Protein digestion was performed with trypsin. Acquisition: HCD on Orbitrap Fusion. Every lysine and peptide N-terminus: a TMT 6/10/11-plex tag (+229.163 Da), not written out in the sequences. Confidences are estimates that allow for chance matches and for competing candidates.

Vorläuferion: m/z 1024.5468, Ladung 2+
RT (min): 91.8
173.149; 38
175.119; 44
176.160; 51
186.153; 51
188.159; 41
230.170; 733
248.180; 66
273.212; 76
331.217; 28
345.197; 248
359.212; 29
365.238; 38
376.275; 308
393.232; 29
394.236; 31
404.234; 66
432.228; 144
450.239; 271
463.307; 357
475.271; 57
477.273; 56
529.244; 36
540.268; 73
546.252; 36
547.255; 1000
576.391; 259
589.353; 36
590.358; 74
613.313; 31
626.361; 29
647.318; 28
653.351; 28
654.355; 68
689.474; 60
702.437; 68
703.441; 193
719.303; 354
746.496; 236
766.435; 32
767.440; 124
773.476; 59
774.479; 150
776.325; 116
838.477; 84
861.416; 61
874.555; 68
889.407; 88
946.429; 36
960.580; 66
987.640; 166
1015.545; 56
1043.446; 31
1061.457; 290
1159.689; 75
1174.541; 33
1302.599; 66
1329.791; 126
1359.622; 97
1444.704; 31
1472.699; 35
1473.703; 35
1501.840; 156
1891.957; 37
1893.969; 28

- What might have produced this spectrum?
  DSDGDGIGDLQGIISK
Estimated probability: 99%

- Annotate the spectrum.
  y1 +K 376.275, y2 +S 463.307, y3 +I 576.391, y4 +I 689.474, y5 +G 746.496, y6 +Q 874.555, y7 +L 987.640, y9 +GD 1159.689, y11 +GI 1329.791, y13 +GD 1501.840, b1 +D 345.197, b2 +S 432.228, b3 +D 547.255, b5 +GD 719.303, b6 +G 776.325, b7 +I 889.407, b8 +G 946.429, b9 +D 1061.457, b10 +L 1174.541, b11 +Q 1302.599, b12 +G 1359.622, b13 +I 1472.699, b3-H2O 529.244, b9-H2O 1043.446, a2 404.234, a7 861.416, a13 1444.704, prec-H2O(2+) 1015.545, whole tag 230.170, b13 13C 1473.703

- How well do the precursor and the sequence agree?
  By calculation the m/z is 1024.5492, which means an error of -2.4 ppm.

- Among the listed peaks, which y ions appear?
  y1, y2, y3, y4, y5, y6, y7, y9, y11 and y13.

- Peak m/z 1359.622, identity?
  What appears at m/z 1359.622 is b12, namely the first 12 residues (DSDGDGIGDLQG), charge 1+.

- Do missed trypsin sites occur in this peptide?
  It has none.